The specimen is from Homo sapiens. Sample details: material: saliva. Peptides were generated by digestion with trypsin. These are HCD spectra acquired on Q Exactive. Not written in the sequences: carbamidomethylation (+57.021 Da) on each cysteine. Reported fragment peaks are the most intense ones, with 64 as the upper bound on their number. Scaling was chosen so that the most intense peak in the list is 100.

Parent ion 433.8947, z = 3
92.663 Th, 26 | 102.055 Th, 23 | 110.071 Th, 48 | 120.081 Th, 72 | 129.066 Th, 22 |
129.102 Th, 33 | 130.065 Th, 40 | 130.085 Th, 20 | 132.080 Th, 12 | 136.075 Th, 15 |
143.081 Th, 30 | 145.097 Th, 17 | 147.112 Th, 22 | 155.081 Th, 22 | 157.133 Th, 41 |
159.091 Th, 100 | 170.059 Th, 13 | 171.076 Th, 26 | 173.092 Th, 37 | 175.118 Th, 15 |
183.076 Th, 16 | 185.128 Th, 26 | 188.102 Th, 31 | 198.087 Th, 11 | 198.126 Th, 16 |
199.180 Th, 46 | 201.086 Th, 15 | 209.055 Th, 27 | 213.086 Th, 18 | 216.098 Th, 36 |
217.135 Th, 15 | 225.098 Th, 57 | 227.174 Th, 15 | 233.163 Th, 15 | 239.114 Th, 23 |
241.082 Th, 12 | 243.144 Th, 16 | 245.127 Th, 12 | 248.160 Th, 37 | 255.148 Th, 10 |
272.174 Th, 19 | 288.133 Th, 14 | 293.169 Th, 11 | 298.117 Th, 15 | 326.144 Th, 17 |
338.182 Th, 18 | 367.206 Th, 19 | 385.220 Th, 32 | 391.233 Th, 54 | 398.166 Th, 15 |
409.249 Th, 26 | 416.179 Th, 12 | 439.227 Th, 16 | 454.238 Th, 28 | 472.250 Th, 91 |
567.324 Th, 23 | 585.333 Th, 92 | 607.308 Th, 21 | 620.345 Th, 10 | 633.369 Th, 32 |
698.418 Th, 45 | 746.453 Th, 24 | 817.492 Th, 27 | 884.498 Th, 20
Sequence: NTAEWLLSHTK, probability 99%
PTMs: none; Molecular formula: C58H90N16O18; Theoretical neutral mass: 1298.6619 Da; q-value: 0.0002; Source protein: Purine nucleoside phosphorylase (PNP, P00491); Species: Homo sapiens; Measured neutral mass: 1298.662 Da
Marked peaks: [(147.112, "y1 +K"), (248.160, "y2 +T"), (385.220, "y3 +H"), (472.250, "y4 +S"), (585.333, "y5 +L"), (293.169, "y5²⁺"), (698.418, "y6 +L"), (884.498, "y7 +W"), (216.098, "b2 +NT"), (416.179, "b4 +AE"), (129.102, "y1-H2O"), (130.085, "y1-NH3"), (367.206, "y3-H2O"), (454.238, "y4-H2O"), (567.324, "y5-H2O"), (198.087, "b2-H2O"), (398.166, "b4-H2O"), (188.102, "a2"), (326.144, "internal-SHT"), (338.182, "internal-LSH"), (439.227, "internal-LSHT"), (102.055, "imm(E)"), (110.071, "imm(H)"), (159.091, "imm(W)")]
Probable co-eluting peptide: EEILAINKPFK (3+, m/z 434.59): y3 391.233, y5 633.369, y6 746.453, y7 817.492